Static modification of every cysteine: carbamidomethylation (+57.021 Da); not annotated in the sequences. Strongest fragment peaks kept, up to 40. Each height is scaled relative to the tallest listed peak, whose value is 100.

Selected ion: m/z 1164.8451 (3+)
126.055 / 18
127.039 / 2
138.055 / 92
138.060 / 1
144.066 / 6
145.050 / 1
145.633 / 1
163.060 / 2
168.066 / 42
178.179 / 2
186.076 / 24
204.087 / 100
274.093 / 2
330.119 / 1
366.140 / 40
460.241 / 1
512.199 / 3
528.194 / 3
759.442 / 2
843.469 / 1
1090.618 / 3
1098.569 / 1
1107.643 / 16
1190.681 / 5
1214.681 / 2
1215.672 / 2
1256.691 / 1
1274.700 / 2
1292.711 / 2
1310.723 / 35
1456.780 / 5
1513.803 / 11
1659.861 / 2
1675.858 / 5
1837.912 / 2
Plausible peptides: no peptide assigned
Measured neutral mass: 3491.513 Da

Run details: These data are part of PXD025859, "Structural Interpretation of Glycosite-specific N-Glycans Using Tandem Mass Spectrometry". Recorded for this sample: organism: Mus musculus; material: brain; treatment: hexosaminidase. Digestion was done with trypsin. The instrument in this experiment was Orbitrap Fusion Lumos; ions were fragmented by HCD.